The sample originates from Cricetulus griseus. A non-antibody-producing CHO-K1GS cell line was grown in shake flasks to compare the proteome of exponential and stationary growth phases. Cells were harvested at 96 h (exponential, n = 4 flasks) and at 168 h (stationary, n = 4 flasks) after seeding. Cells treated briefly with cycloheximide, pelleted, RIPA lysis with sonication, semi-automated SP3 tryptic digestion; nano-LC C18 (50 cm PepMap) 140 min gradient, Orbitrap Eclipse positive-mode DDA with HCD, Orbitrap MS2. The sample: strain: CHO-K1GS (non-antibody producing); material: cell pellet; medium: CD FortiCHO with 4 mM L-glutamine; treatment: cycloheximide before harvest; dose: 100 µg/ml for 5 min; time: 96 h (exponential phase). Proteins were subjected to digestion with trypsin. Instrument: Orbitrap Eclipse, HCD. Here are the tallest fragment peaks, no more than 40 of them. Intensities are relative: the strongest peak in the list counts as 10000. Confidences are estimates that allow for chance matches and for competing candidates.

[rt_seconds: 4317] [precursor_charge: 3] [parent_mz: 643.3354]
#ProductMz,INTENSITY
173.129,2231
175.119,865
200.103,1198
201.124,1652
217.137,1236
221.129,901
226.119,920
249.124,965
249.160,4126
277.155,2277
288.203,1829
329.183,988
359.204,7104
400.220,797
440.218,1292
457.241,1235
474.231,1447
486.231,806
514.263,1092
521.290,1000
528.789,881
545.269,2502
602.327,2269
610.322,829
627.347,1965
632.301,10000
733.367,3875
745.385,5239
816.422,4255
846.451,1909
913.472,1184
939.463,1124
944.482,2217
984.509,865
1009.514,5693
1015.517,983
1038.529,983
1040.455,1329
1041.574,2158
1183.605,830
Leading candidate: SLQANISQAAQAISADPSR, probability 0.99
Mods: none | Calculated monoisotopic mass: 1926.9759 Da | Share of listed intensity explained: 57% | Backbone bonds with an ion: 14 of 18 | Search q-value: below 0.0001 | Neutral mass: 1926.984 Da | Order taken from the database: S1-L2, S7-A9, P17-S18
Marked peaks: y6 at 632.301, y3 at 359.204, y7 at 745.385, y8 at 816.422, y5 at 545.269, a2 at 173.129, y9 at 944.482, b6 at 627.347, b2 at 201.124, y4 at 474.231, int(QA) at 200.103, b9 at 913.472, b5 at 514.263, b3 at 329.183, y10 at 1015.517, y1 at 175.119, b10 at 984.509, b12 at 1183.605, b6-NH3 at 610.322, b4 at 400.220